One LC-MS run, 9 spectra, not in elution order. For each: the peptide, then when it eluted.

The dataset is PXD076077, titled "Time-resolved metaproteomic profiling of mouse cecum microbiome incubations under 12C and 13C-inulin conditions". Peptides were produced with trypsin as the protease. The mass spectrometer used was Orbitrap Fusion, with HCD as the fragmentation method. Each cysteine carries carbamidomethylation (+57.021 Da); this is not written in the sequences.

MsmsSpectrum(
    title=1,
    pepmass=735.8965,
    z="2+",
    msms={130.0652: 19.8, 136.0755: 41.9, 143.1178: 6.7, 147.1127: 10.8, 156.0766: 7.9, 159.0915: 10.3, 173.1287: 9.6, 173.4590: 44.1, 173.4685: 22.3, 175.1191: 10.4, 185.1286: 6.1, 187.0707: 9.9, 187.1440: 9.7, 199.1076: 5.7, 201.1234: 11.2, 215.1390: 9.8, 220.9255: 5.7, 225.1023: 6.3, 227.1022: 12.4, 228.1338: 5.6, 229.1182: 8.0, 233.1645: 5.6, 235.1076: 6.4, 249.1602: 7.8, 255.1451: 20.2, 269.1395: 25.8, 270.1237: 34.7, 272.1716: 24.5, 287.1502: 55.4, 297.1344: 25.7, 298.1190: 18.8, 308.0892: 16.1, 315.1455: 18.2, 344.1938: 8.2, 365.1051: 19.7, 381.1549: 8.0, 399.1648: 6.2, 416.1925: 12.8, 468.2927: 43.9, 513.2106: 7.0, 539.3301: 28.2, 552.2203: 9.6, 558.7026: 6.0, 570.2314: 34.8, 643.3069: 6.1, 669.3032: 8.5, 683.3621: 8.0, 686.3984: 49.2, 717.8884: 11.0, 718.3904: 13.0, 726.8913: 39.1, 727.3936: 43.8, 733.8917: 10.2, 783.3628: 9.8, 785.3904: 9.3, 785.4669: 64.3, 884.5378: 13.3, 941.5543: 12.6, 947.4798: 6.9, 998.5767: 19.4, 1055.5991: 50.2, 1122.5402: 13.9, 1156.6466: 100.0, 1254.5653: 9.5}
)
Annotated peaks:
175.12 → y(1)
272.17 → y(2)
468.29 → y(4)
539.33 → y(5)
686.40 → y(6)
785.47 → y(7)
884.54 → y(8)
941.55 → y(9)
998.58 → y(10)
1055.60 → y(11)
1156.65 → y(12)
315.15 → b(2)
416.19 → b(3)
785.39 → b(8)
255.15 → y(2)-17
297.13 → b(2)-18
298.12 → b(2)-17
399.16 → b(3)-17
513.21 → b(5)-17
570.23 → b(6)-17
669.30 → b(7)-17
287.15 → a(2)
726.89 → precursor-18^2
159.09 → imm W
727.39 → precursor-18^2 iso1
Sequences that fit:
- QWTGGGVVFAPVPR (prob. 0.99)
Recorded at 51.8 min

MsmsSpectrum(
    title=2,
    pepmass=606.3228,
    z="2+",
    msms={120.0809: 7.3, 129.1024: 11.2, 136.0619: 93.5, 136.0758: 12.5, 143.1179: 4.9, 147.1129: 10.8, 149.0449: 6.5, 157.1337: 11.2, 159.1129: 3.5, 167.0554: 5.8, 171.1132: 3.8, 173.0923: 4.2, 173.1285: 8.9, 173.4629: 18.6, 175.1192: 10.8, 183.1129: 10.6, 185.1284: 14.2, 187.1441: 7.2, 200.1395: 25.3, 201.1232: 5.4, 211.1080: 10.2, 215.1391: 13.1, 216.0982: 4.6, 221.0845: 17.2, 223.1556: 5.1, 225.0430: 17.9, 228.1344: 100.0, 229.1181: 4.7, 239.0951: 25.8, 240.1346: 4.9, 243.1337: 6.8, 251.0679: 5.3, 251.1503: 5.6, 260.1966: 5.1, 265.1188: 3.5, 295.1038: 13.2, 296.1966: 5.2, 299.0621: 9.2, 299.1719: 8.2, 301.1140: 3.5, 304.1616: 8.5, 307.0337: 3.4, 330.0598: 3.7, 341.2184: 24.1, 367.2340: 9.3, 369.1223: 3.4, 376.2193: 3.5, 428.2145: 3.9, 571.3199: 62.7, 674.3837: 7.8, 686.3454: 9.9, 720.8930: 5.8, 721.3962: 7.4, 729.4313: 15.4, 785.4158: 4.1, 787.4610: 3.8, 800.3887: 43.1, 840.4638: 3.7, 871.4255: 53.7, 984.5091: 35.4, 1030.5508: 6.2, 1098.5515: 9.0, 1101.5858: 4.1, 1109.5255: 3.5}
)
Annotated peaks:
175.12 → y(1)
304.16 → y(2)
571.32 → y(5)
686.35 → y(6)
800.39 → y(7)
871.43 → y(8)
984.51 → y(9)
1098.55 → y(10)
228.13 → b(2)
341.22 → b(3)
211.11 → b(2)-17
200.14 → a(2)
143.12 → internal AV-28
157.13 → internal LA-28
171.11 → internal AV
185.13 → internal LA
201.12 → internal VE-28
229.12 → internal VE
299.17 → internal NLA
301.11 → internal AND
Sequences that fit:
- INLANDPAVER (prob. 0.99)
Recorded at 26.6 min

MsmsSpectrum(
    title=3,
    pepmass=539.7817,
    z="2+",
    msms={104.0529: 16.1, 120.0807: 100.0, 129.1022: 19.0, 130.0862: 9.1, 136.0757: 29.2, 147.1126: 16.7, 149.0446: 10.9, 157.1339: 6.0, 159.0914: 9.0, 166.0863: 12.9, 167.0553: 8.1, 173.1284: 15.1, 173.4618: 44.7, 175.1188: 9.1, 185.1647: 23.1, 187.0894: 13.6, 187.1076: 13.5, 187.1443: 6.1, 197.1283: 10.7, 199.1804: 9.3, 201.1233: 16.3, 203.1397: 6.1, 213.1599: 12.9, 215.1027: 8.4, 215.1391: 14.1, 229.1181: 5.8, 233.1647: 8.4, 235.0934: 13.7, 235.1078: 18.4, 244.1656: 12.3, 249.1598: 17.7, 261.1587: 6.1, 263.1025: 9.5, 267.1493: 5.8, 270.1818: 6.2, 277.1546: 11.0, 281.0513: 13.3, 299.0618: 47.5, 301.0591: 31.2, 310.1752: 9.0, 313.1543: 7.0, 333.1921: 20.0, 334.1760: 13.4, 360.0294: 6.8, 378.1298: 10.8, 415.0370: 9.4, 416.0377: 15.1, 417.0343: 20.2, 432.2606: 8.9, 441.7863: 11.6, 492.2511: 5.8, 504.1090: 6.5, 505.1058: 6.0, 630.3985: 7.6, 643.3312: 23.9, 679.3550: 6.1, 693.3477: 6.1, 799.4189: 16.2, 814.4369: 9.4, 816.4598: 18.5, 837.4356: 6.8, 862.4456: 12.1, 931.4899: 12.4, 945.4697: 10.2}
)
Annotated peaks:
147.11 → y(1)
333.19 → y(2)
432.26 → y(3)
630.40 → y(5)
816.46 → y(7)
931.49 → y(8)
263.10 → b(2)
378.13 → b(3)
129.10 → y(1)-18
130.09 → y(1)-17
235.11 → a(2)
270.18 → internal AVV
120.08 → imm F
159.09 → imm W
Sequences that fit:
- FDDAVVVWK (prob. 0.99)
Recorded at 47.5 min

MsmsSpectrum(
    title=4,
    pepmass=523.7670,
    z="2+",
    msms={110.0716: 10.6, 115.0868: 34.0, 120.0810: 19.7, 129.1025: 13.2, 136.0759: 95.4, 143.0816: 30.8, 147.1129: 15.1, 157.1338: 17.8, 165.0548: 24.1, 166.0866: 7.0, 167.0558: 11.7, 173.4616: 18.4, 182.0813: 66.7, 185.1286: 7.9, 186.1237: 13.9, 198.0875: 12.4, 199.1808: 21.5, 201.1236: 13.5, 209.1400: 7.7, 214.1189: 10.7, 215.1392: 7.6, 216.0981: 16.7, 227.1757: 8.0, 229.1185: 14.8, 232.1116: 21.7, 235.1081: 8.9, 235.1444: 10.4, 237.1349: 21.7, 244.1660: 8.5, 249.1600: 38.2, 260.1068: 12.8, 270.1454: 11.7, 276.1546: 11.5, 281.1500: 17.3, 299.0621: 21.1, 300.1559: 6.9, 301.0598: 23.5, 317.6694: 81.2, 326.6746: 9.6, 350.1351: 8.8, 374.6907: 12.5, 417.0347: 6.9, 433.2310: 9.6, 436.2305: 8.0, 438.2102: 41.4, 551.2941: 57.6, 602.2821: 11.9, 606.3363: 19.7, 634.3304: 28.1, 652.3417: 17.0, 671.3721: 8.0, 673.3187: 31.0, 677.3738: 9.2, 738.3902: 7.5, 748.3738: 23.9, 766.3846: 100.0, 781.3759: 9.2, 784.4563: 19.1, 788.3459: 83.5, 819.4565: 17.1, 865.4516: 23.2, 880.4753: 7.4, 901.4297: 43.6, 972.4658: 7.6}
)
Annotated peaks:
182.08 → y(1)
281.15 → y(2)
237.13 → b(2)
438.21 → b(4)
551.29 → b(5)
652.34 → b(6)
326.67 → b(6)^2
766.38 → b(7)
865.45 → b(8)
433.23 → b(8)^2
634.33 → b(6)-18
317.67 → b(6)-18^2
748.37 → b(7)-18
374.69 → b(7)-18^2
209.14 → a(2)
738.39 → a(7)
186.12 → internal NV-28
198.09 → internal TN-18
214.12 → internal NV
215.14 → internal IT
216.10 → internal TN
110.07 → imm H
136.08 → imm Y
Sequences that fit:
- HVSNITNVY (prob. 0.99)
Recorded at 22.8 min

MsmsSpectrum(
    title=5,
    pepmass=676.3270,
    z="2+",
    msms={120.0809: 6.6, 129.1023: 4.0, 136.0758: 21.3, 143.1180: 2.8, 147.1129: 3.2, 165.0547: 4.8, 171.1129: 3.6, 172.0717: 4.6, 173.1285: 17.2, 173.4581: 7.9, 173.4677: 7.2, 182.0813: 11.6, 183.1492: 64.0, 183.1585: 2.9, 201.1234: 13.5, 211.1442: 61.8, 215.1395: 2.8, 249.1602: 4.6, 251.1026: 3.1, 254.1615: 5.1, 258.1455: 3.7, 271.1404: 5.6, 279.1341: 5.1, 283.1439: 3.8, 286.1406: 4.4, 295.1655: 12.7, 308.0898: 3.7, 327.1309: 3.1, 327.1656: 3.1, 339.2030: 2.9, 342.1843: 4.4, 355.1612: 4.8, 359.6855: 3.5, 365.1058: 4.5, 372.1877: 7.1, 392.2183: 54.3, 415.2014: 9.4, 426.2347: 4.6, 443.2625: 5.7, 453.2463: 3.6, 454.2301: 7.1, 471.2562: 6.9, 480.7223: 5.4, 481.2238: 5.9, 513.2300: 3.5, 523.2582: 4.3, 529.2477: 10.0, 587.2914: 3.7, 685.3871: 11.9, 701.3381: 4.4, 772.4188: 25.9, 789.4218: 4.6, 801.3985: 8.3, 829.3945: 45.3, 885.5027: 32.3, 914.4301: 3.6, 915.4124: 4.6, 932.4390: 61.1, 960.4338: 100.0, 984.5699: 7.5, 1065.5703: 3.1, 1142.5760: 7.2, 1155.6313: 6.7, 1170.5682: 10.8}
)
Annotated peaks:
182.08 → y(1)
295.17 → y(2)
392.22 → y(3)
523.26 → y(4)
254.16 → b(2)
587.29 → b(5)
701.34 → b(7)
829.39 → b(8)
415.20 → b(8)^2
960.43 → b(9)
480.72 → b(9)^2
529.25 → b(10)^2
1170.57 → b(11)
801.40 → a(8)
932.44 → a(9)
1142.58 → a(11)
342.18 → internal MPL
120.08 → imm F
136.08 → imm Y
481.22 → b(9)^2 iso1
Sequences that fit:
- RPGFEGGQMPLY (prob. 0.99)
Recorded at 46.1 min

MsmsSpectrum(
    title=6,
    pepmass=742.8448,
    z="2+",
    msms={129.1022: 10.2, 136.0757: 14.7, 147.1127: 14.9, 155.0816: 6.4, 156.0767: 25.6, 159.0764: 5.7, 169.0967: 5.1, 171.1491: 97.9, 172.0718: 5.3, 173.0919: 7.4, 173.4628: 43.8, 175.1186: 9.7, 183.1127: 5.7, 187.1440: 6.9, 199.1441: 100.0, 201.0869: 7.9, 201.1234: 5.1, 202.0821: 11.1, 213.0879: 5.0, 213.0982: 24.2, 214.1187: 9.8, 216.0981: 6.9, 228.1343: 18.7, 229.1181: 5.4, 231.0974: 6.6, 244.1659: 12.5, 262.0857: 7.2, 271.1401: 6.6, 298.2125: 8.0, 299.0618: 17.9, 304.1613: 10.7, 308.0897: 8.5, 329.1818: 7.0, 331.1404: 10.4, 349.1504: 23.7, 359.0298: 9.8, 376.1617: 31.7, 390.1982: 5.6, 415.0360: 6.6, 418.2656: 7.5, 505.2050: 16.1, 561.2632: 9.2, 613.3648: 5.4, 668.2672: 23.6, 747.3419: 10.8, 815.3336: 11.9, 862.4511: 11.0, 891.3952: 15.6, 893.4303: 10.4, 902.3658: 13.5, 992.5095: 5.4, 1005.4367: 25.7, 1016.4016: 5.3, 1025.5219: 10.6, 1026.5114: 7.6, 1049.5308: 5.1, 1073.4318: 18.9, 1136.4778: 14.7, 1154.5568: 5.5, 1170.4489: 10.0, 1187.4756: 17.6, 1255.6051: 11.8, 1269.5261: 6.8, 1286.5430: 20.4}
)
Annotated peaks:
156.08 → y(1)
213.10 → y(2)
376.16 → y(3)
505.21 → y(4)
668.27 → y(5)
815.33 → y(6)
902.37 → y(7)
1016.40 → y(8)
1073.43 → y(9)
1187.48 → y(10)
1286.54 → y(11)
199.14 → b(2)
298.21 → b(3)
1170.45 → y(10)-17
1269.53 → y(11)-17
171.15 → a(2)
172.07 → internal NG
202.08 → internal NS
214.12 → internal VN
271.14 → internal VNG
331.14 → internal NSF-18
349.15 → internal NSF
136.08 → imm Y
Sequences that fit:
- VVVNGNSFYEYGH (prob. 0.99)
Recorded at 40.2 min

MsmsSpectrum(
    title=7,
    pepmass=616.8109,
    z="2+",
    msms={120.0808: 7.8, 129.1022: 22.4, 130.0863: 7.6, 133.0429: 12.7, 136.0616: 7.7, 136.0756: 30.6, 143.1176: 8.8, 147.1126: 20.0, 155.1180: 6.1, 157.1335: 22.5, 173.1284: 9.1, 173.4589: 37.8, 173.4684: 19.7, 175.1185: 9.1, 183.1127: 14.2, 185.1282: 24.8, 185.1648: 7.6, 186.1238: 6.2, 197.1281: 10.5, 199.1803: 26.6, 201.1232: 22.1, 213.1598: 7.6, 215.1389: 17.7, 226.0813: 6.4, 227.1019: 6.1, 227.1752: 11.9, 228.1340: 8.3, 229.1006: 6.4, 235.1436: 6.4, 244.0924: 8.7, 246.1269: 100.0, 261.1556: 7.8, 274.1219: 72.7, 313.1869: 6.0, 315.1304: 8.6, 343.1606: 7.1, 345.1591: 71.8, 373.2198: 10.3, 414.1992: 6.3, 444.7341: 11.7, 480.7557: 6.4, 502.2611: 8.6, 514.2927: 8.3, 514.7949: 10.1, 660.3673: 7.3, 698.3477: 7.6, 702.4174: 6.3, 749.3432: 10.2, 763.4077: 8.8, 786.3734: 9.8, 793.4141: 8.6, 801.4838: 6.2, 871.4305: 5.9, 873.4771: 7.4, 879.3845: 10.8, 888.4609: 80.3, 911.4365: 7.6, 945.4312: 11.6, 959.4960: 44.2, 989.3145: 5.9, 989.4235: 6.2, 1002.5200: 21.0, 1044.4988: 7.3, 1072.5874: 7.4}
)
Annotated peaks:
147.11 → y(1)
261.16 → y(2)
660.37 → y(6)
888.46 → y(8)
444.73 → y(8)^2
959.50 → y(9)
1072.59 → y(10)
274.12 → b(2)
345.16 → b(3)
129.10 → y(1)-18
130.09 → y(1)-17
871.43 → y(8)-17
133.04 → a(1)
246.13 → a(2)
157.13 → internal LA-28
185.13 → internal LA
197.13 → internal TL-18
215.14 → internal TL
228.13 → internal LN
229.10 → internal PM
Sequences that fit:
- CLAPMANTLNK (prob. 0.99)
Recorded at 27.1 min

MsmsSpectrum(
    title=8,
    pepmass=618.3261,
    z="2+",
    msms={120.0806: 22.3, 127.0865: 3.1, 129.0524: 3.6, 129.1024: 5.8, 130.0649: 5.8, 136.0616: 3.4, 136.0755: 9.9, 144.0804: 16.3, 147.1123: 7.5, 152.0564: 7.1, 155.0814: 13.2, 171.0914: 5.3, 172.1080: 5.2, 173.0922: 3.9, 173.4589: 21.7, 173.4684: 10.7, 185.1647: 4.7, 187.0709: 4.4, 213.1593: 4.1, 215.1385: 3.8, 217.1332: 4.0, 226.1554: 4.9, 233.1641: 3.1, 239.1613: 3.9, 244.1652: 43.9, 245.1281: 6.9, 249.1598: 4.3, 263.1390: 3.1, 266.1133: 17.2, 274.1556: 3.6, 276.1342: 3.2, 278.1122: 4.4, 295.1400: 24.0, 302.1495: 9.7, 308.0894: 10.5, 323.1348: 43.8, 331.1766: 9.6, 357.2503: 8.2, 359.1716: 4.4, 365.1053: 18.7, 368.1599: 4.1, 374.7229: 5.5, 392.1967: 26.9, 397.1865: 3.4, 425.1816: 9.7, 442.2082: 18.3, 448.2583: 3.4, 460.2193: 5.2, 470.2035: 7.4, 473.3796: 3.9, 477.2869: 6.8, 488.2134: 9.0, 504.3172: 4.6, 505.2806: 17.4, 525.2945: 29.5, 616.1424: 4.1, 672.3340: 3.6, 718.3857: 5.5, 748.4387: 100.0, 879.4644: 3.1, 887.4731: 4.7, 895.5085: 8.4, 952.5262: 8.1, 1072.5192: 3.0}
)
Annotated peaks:
147.11 → y(1)
244.17 → y(2)
357.25 → y(3)
504.32 → y(4)
748.44 → y(6)
374.72 → y(6)^2
895.51 → y(7)
448.26 → y(7)^2
952.53 → y(8)
525.29 → y(9)^2
187.07 → b(2)
488.21 → b(5)
129.10 → y(1)-18
226.16 → y(2)-18
266.11 → b(3)-18
323.13 → b(4)-18
470.20 → b(5)-18
460.22 → a(5)
127.09 → internal GP-28
155.08 → internal GP
217.13 → internal FP-28
245.13 → internal FP
302.15 → internal PGF
359.17 → internal GPGF
392.20 → internal FPF
505.28 → internal PFFL
120.08 → imm F
Sequences that fit:
- EGPGFPFFLPK (prob. 0.99)
Recorded at 72.5 min

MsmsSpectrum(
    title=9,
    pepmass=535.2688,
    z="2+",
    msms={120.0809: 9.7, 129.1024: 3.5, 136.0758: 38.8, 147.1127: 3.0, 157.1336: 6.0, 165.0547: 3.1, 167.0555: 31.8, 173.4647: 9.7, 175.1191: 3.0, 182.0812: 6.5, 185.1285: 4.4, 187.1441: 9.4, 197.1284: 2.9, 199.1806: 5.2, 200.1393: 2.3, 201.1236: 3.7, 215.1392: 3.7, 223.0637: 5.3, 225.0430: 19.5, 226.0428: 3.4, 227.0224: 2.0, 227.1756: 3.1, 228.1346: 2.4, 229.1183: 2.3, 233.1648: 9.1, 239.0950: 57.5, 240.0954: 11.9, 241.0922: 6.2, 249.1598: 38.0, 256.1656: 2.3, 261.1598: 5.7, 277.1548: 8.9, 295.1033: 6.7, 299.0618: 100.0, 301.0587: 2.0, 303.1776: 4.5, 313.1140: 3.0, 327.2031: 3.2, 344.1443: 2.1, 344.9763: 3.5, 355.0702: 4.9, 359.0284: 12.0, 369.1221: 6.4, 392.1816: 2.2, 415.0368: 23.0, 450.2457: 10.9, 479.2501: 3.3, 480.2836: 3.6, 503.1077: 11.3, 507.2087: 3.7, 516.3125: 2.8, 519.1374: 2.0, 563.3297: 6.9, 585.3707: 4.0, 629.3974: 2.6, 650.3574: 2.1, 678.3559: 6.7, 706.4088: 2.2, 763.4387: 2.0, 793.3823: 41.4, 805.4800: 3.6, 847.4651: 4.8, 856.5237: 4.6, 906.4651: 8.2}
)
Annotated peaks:
175.12 → y(1)
303.18 → y(3)
450.25 → y(4)
563.33 → y(5)
678.36 → y(6)
793.38 → y(7)
906.47 → y(8)
277.15 → b(2)
392.18 → b(3)
507.21 → b(4)
249.16 → a(2)
344.14 → internal LDD
120.08 → imm F
136.08 → imm Y
Sequences that fit:
- YLDDIFGAR (prob. 0.99)
Recorded at 52.6 min